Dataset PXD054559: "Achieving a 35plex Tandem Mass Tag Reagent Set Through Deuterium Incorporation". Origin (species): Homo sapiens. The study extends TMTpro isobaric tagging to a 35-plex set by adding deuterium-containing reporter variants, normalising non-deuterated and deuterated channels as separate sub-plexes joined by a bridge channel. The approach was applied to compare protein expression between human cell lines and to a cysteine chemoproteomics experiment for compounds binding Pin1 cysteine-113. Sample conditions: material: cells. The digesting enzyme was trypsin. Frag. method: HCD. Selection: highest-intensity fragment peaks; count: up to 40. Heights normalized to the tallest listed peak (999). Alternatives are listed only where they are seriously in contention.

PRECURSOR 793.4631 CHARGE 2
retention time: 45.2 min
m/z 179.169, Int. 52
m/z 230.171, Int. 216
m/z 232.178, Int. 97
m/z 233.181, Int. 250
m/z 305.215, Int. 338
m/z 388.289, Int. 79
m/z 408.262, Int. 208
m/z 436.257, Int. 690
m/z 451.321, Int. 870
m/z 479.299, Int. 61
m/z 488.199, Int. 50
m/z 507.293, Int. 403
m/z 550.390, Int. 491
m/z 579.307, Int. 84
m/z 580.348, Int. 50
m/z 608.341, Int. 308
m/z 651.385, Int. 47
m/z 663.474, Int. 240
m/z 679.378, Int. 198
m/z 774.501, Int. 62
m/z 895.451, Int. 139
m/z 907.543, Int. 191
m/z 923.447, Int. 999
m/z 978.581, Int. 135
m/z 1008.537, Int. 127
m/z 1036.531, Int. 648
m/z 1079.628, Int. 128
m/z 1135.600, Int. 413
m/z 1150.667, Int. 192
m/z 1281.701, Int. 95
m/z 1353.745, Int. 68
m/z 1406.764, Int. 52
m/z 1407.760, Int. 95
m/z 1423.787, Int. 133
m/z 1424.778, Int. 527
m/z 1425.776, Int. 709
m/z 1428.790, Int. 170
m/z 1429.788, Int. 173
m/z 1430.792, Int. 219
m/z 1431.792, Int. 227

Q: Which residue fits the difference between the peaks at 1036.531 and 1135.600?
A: Here the gap is 99.069, a match for valine (V) with its residue mass of 99.068.

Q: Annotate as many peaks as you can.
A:
  451.321 y1
  550.390 y2
  663.474 y3
  907.543 y5
  978.581 y6
  1079.628 y7
  1150.667 y8
  436.257 b1
  507.293 b2
  608.341 b3
  679.378 b4
  923.447 b6
  1036.531 b7
  1135.600 b8
  774.501 y4-18
  408.262 a1
  479.299 a2
  580.348 a3
  651.385 a4
  895.451 a6
  1008.537 a7
  305.215 cleaved tag

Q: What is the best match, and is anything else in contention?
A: [TMTpro]-MATADEIVK[TMTpro], firm

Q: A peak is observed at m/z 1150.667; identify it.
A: Peak at m/z 1150.667, assigned y8: the last 8 residues (ATADEIVK), charge 1+.

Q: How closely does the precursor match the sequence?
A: Theoretical m/z 793.4594; mass error +4.7 ppm.

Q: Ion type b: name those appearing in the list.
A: b1, b2, b3, b4, b6, b7 and b8.